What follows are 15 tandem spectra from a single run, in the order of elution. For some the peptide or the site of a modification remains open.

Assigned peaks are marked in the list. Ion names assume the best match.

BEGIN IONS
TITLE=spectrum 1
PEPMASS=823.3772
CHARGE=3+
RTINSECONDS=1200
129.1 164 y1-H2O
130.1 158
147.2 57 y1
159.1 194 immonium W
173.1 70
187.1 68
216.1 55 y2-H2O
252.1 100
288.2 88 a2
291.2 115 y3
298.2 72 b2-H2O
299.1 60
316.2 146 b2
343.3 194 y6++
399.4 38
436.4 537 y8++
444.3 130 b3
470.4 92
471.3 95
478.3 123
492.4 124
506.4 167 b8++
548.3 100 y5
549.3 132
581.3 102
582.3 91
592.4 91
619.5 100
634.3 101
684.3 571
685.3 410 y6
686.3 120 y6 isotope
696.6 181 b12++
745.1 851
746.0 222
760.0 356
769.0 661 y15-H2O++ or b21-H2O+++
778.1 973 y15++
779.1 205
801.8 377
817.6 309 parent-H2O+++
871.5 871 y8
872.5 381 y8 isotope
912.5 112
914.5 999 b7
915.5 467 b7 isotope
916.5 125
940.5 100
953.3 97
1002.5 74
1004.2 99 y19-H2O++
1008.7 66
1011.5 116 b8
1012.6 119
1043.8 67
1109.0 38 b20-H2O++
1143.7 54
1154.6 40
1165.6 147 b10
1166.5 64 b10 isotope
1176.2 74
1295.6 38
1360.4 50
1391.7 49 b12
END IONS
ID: WEQKENVPPGPEAC[Dioxidation]SVHQEGSK (confidence 85%); another sequence or form (confidence 15%)
Protein's organism: Mus musculus
Precursor neutral mass: 2467.110 Da
Residues the ladder does not order: W1-E2, K4-V7, P9-G10, P11-E12, A13-C14, S15-V16, Q18-E19, G20-S21

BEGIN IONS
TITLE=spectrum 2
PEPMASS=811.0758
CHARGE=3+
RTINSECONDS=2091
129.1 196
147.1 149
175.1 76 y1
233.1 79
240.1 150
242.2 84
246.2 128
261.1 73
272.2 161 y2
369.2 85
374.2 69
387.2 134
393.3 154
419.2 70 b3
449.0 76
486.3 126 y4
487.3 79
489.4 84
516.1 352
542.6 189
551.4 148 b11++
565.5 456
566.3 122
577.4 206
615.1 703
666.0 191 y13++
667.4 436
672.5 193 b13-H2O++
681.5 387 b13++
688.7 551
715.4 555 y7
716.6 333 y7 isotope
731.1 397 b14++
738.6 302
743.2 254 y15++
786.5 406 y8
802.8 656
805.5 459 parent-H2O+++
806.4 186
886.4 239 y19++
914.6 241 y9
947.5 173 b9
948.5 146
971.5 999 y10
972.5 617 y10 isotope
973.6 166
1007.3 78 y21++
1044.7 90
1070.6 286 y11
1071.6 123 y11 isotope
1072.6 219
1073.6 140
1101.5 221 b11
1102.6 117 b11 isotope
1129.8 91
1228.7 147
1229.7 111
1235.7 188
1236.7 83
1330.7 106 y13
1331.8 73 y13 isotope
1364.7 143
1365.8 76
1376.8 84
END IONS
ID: DFRKNGN[Deamidated]GGPGPYVGQAGTATLPR (confidence 50%); DFRKN[Deamidated]GNGGPGPYVGQAGTATLPR (confidence 45%)
The doubt is over which residue is modified.
Precursor neutral mass: 2430.206 Da

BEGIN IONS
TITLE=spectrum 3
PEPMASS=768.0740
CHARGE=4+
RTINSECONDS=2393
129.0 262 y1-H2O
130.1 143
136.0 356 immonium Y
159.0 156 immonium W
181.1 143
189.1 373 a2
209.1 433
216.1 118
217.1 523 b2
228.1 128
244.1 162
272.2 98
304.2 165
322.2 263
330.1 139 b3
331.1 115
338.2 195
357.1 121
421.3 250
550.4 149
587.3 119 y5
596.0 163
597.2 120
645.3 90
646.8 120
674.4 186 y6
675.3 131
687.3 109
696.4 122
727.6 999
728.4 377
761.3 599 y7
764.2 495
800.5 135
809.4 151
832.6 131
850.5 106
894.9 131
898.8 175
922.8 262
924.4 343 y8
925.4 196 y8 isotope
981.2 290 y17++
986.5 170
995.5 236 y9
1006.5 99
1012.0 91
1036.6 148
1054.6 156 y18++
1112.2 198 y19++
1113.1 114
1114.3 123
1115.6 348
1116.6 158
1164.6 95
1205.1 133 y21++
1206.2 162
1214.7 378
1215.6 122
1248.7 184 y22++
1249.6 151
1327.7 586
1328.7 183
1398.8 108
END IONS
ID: SELNESGEDFGEVHENWNAYSSSEHSK at M+1 (confidence 60%); SELN[Deamidated]ESGEDFGEVHENWNAYSSSEHSK (confidence 15%); another sequence or form (confidence 25%)
Precursor neutral mass: 3068.267 Da (M+1 peak)

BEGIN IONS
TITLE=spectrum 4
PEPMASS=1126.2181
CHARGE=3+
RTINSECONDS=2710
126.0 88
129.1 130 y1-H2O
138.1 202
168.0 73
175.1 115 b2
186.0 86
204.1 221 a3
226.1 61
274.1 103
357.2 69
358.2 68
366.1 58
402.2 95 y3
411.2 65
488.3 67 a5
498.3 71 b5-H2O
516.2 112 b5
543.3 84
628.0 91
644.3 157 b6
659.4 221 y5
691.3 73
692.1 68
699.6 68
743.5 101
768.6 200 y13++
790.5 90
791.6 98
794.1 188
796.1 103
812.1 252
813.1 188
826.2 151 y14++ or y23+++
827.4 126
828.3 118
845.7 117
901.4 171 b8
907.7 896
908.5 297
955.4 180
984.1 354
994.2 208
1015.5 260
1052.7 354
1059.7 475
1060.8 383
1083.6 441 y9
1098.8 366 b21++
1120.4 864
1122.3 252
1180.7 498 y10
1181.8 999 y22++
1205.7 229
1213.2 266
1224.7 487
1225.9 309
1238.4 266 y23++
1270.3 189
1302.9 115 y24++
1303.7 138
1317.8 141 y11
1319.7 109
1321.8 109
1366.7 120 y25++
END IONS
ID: SSGFHQQELPNTGGDAVDAFHPEPVVQEVRK at M+1 (confidence 98%)
Protein's organism: Mus musculus
Precursor neutral mass: 3375.632 Da (M+1 peak)
Residues the ladder does not order: G3-H5, P10-D18, A19-F20, E23-V26, Q27-E28, V29-K31

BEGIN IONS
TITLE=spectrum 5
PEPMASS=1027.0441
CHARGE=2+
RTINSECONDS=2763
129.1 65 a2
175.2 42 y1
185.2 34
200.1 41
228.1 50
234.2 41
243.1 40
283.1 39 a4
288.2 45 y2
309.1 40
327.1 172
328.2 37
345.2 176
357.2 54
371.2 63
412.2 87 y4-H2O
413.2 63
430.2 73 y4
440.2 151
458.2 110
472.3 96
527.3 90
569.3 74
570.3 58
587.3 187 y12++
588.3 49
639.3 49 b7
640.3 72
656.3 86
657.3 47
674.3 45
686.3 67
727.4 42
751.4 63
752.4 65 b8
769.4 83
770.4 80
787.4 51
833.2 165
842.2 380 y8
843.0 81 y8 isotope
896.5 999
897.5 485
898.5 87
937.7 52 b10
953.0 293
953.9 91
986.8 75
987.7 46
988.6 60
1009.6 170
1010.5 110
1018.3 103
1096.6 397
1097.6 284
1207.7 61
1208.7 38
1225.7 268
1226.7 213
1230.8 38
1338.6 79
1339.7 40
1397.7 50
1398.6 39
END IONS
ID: GVPGDRGIKGESGLPDSAALR at M+1 (confidence 55%); GASGGQTFHSLLTASLPPRR (confidence 5%); another sequence or form (confidence 40%)
The evidence is split between these peptides.
Precursor neutral mass: 2052.074 Da (M+1 peak)

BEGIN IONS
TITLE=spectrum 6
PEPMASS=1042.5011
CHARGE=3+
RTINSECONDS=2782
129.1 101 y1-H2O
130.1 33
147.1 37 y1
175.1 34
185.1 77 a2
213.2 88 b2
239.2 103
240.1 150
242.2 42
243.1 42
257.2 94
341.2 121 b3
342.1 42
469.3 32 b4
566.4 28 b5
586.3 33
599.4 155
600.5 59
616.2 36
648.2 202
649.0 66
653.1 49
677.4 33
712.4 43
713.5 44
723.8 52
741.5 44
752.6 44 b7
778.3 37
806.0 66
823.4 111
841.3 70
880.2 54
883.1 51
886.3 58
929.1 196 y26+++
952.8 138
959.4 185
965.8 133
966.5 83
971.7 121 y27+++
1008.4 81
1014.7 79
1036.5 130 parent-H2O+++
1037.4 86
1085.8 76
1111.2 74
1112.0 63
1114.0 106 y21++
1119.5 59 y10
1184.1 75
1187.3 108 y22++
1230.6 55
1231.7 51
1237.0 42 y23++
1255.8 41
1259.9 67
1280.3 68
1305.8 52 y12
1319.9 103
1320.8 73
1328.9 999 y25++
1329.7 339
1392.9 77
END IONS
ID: VLQKPSVFGSDSDDDETSVSESLQ[Deamidated]REAAK (confidence 75%); another sequence or form (confidence 25%)
Precursor neutral mass: 3124.481 Da

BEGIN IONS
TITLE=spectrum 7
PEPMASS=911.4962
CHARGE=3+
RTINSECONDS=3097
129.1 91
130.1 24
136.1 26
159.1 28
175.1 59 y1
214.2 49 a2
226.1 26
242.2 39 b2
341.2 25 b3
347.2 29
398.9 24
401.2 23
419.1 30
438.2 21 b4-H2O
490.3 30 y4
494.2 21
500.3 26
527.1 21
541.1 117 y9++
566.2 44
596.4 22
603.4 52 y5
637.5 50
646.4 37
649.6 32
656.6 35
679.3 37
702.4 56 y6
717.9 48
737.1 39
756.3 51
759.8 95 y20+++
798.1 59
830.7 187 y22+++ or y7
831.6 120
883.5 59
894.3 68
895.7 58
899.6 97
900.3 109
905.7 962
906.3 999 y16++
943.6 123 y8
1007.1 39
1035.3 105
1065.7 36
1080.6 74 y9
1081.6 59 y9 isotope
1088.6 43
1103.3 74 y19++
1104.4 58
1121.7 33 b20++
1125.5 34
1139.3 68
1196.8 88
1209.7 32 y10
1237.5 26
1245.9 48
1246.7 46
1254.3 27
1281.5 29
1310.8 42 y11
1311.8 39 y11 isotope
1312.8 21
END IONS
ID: QLVDAHKENSVSITEHLQVITTLR at M+1 (confidence 50%); QLVDAHKEN[Deamidated]SVSITEHLQVITTLR (confidence 30%); another sequence or form (confidence 20%)
The 1 Da shift has two readings: isotope or deamidation.
Precursor neutral mass: 2731.467 Da (M+1 peak)

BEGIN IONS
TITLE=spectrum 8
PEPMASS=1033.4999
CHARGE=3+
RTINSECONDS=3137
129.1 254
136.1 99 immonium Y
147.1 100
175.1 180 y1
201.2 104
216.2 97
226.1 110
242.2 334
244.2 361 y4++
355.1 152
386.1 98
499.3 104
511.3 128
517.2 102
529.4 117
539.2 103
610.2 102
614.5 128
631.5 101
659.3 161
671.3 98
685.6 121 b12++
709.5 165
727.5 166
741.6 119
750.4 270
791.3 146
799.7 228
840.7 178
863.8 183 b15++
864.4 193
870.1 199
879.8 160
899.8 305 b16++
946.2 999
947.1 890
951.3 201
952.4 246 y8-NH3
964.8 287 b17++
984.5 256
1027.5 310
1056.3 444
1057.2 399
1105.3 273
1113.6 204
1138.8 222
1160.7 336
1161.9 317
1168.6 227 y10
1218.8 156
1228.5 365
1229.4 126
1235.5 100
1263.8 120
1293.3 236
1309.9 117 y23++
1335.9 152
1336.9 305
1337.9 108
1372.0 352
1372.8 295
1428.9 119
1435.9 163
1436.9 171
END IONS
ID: VQHLALHAFHNTEVEAMQAESCYQLAR at M+2 (confidence 30%); another sequence or form (confidence 70%)
Precursor neutral mass: 3097.478 Da (M+2 peak)

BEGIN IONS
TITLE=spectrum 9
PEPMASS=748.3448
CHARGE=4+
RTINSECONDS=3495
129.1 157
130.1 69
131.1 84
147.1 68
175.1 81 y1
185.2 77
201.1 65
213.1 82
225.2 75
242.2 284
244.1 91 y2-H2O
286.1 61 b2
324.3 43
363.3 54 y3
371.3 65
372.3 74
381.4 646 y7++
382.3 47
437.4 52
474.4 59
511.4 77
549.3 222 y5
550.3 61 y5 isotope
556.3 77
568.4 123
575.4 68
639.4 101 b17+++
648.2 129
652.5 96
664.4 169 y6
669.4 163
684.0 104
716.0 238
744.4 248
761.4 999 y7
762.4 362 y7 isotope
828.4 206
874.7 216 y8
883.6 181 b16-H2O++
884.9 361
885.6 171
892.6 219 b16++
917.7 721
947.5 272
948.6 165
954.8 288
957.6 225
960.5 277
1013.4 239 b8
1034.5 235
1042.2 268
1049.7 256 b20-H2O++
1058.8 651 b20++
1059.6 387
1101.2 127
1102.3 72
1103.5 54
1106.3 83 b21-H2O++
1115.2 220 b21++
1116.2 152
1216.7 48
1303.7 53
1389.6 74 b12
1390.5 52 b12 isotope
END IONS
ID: ERPPCWEDPAAHPPLSMGSGLPDGETSR at M+1 (confidence 90%)
Protein's organism: Mus musculus
Precursor neutral mass: 2989.350 Da (M+1 peak)
Residues the ladder does not order: E1-R2, P3-D8, P9-H12, P13-S16, G18-G20, G24-E25, T26-S27

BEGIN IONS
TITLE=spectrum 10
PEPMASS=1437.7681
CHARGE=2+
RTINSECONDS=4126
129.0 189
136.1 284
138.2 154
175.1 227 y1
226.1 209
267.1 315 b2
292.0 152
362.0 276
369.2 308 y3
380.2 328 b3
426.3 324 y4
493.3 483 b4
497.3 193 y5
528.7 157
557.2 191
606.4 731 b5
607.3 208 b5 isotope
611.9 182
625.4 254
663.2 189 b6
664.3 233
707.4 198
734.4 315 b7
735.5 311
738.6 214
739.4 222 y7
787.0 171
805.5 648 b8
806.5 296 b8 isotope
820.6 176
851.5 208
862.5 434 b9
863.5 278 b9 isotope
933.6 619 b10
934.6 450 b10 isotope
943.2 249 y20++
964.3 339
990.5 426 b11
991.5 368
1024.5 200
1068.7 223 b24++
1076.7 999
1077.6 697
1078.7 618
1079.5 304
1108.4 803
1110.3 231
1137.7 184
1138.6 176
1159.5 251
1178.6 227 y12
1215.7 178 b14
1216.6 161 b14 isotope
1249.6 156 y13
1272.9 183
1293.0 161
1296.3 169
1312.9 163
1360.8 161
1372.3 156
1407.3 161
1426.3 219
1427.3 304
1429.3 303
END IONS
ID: HELLLGAAGAGPGAGPQQATPGALLQ[Deamidated]AGPPR (confidence 20%); HELLLGAAGAGPGAGPQQATPGALLQAGPPR at M+1 (confidence 10%); HELLLGAAGAGPGAGPQQ[Deamidated]ATPGALLQAGPPR (confidence 10%); HELLLGAAGAGPGAGPQ[Deamidated]QATPGALLQAGPPR (confidence 10%); another sequence or form (confidence 50%)
Precursor neutral mass: 2873.522 Da

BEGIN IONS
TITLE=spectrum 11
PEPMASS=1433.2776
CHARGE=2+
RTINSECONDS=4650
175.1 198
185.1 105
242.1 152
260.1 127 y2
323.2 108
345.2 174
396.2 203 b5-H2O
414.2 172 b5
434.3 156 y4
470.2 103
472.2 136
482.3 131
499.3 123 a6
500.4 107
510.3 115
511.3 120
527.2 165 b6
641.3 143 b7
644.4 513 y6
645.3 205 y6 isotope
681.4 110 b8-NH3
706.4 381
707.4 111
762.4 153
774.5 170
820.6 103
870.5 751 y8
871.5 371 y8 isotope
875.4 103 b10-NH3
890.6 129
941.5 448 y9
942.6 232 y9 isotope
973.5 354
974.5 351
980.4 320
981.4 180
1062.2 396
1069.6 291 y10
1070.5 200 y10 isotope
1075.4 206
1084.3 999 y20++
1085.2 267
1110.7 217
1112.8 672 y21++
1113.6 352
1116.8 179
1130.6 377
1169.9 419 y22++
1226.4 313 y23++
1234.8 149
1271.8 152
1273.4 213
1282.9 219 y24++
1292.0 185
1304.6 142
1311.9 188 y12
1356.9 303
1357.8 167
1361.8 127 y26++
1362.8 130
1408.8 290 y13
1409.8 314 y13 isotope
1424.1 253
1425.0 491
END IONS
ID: AAGTLLNGPPQFSTTPEIKAPEPLSSLK at M+1 (confidence 99%)
Protein's organism: Mus musculus
Precursor neutral mass: 2864.541 Da (M+1 peak)
Residues the ladder does not order: G3-T4, P9-T15, E17-I18, P21-E22, P23-L24, L27-K28

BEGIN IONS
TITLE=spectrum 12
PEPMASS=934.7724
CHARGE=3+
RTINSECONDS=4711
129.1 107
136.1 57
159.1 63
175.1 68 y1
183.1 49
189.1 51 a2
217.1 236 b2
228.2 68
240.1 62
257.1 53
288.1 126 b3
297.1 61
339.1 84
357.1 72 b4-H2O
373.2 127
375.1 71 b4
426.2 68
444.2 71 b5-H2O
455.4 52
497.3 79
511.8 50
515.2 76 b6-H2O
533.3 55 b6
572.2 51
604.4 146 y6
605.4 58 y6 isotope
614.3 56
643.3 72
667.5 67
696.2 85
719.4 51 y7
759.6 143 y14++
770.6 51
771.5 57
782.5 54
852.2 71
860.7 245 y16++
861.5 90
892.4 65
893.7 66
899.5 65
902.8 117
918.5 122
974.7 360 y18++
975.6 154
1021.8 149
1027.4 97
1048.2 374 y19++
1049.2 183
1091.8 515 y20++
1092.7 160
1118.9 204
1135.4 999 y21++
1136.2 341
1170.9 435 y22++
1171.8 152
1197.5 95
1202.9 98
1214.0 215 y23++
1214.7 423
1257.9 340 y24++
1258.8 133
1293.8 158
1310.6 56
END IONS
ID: TDASSASSFLDSDELERTGIDLGTTGR at M+1 (confidence 55%); another sequence or form (confidence 45%)
Precursor neutral mass: 2801.295 Da (M+1 peak)

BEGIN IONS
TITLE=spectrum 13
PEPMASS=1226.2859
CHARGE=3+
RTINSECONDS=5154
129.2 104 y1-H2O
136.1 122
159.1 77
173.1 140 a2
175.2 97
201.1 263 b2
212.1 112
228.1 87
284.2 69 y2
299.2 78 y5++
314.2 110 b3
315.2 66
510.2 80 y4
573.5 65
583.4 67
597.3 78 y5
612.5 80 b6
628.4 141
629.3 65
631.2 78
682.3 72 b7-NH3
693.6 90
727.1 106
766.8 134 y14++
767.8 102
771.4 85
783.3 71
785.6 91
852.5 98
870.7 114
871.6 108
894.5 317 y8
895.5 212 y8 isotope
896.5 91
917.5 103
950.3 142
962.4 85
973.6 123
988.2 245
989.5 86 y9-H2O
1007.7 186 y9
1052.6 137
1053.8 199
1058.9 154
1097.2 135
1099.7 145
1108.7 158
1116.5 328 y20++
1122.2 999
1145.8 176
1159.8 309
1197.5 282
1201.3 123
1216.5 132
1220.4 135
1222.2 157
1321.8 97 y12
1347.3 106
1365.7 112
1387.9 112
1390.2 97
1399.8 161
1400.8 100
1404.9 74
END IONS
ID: SLLPNSSQDELMEVEKSEQPLSQVLPSLSPEHK at M+1 (confidence 90%)
Protein's organism: Mus musculus
Precursor neutral mass: 3675.836 Da (M+1 peak)
Residues the ladder does not order: S1-L2, P4-S6, S7-E13, V14-Q19, P20-L21, S22-V24, P26-L28, P30-E31, H32-K33

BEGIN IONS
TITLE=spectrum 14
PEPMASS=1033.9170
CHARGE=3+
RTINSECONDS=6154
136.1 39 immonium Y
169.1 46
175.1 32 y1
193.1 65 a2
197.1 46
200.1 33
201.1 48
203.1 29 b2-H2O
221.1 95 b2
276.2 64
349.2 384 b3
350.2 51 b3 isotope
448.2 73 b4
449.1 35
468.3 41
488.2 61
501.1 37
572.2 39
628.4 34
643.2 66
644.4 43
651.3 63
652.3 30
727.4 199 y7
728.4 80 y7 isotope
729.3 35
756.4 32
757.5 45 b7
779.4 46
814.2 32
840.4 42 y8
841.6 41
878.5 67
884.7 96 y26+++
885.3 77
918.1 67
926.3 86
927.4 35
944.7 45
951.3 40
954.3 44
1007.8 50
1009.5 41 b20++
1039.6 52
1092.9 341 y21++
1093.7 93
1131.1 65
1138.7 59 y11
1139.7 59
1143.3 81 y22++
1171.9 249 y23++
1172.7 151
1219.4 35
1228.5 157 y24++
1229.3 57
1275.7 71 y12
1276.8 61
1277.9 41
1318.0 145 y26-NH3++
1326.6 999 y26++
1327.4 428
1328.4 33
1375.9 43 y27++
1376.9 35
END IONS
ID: GYQVPVLGTPSLLGQSLLHGQLIPTTGPVR at M+1 (confidence 85%); another sequence or form (confidence 15%)
Protein's organism: Mus musculus
Precursor neutral mass: 3098.729 Da (M+1 peak)
Residues the ladder does not order: G1-Y2, P5-V6, P10-L18, Q21-L22, P24-V29

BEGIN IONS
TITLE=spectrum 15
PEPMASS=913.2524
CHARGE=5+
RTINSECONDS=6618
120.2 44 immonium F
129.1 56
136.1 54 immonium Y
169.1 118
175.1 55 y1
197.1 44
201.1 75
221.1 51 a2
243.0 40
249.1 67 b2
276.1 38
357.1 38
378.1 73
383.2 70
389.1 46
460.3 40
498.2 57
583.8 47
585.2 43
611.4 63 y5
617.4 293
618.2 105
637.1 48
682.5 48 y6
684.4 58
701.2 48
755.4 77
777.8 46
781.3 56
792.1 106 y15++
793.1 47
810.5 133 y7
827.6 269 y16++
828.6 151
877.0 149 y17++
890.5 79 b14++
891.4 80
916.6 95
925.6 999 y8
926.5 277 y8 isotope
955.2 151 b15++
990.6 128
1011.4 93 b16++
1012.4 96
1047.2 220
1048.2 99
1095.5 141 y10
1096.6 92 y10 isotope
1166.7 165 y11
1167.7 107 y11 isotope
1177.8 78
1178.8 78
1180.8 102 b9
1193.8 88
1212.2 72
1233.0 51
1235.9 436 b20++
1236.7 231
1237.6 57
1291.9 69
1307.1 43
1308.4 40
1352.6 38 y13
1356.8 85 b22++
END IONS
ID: TFLQELERYKEDNIELAFDDLEPVADDSVAAVDQASHLVR at M+1 (confidence 85%); another sequence or form (confidence 15%)
Protein's organism: Mus musculus
Precursor neutral mass: 4561.226 Da (M+1 peak)
Residues the ladder does not order: T1-F2, L3-Y9, K10-I14, A17-D20, L21-E22, S28-V29, A31-V32, S36-V39

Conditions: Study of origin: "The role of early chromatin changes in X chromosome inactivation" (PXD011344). In terms of species, the sample is from Mus musculus. The study examines the order of chromatin and transcription changes during X chromosome loss of activity, induced by doxycycline-driven Xist expression in female mouse embryonic stem cells. To find HDAC3 interaction partners, anti-FLAG immunoprecipitations from endogenously 3xFLAG-tagged HDAC3 cells were compared with untagged parental cells by label-free mass spectrometry, in five replicates each. Sample details: strain: TX1072 female embryonic stem cell line or derived clone; material: embryonic stem cell nuclear extract; extract: anti-FLAG immunoprecipitation, on-bead digest. Proteolysis: trypsin. Instrument and fragmentation method: Orbitrap Fusion, HCD. MS2 resolution: low (0.5 m/z tolerance).